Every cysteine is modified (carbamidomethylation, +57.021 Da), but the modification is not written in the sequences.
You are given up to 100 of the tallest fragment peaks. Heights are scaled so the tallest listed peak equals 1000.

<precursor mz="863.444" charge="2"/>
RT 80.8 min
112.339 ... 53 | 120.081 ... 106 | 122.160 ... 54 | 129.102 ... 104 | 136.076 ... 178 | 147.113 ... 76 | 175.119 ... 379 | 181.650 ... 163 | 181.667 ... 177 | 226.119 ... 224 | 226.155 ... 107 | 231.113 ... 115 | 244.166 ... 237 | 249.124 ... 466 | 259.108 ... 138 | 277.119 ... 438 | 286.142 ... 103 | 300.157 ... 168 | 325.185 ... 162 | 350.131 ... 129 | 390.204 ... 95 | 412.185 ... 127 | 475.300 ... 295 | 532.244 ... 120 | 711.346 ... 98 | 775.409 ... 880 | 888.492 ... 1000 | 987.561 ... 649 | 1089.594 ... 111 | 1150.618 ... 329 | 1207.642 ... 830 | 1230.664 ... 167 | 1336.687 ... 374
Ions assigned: 888.492 y8 | 775.409 y7 | 1207.642 y11 | 987.561 y9 | 249.124 a2 | 277.119 b2 | 175.119 y1 | 1336.687 y12 | 1150.618 y10 | 475.300 y4 | 136.076 imm Y | 300.157 internal-LEG | 259.108 b2-H2O | 120.081 imm F | 390.204 b3
First choice: EFLEGYVIGQDTAKR
Estimated confidence: 0.99
Molecular formula: C77H120N20O25
Calculated mass: 1724.8733 Da
Share of listed intensity explained: 73%
Protein: ATP-dependent Clp protease ATP-binding subunit ClpX (clpX, P9WPB9)
Precursor neutral mass: 1724.873 Da

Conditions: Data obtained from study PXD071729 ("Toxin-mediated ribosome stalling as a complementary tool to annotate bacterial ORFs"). The sample was prepared from Mycobacterium tuberculosis H37Rv. Proteolysis was carried out with trypsin. MS instrument: Orbitrap Eclipse.